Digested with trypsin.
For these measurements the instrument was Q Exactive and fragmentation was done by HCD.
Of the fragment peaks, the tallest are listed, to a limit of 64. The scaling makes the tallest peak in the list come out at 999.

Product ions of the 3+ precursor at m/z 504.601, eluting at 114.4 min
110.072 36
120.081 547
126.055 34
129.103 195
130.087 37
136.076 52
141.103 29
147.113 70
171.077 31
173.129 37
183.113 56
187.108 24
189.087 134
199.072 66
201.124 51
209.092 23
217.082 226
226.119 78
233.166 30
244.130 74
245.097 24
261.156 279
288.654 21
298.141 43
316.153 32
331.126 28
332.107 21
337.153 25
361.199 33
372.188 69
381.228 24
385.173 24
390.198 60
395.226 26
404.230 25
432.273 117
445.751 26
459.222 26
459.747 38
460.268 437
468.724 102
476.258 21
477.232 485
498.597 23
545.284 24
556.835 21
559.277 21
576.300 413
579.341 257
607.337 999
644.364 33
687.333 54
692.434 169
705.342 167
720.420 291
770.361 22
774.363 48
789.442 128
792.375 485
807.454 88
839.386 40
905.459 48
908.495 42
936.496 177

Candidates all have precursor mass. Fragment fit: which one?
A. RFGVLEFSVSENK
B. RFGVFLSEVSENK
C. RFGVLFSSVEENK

The answer is RFGVFLSEVSENK, option B. Matches among the b and y ions: 9 for A, 16 for B and 11 for C.

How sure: 0.99
Peak assignments: 607.337 is b5, 120.081 is imm F, 477.232 is y4, 792.375 is y7, 460.268 is b4, 576.300 is y5, 720.420 is b6, 261.156 is y2, 579.341 is a5, 217.082 is int. SE, 129.103 is y1-H2O, 936.496 is b8, 705.342 is y6, 189.087 is int. SE-CO, 789.442 is b7-H2O, 432.273 is a4, 807.454 is b7, 244.130 is y2-NH3, 147.113 is y1, 372.188 is y3-H2O, 199.072 is int. SE-H2O, 390.198 is y3, 183.113 is int. LS-H2O, 687.333 is y6-H2O, 201.124 is int. LS, 774.363 is y7-H2O, 905.459 is y8, 298.141 is int. SEV-H2O, 908.495 is a8, 459.747 is b8-H2O++, 130.087 is y1-NH3, 173.129 is int. LS-CO, 361.199 is b3, 316.153 is int. SEV, 331.126 is int. SEN, 395.226 is b7-H2O++, 459.222 is y4-H2O, 404.230 is b7++, 187.108 is int. VS, 498.597 is p-H2O+++, 559.277 is y5-NH3, 288.654 is y5++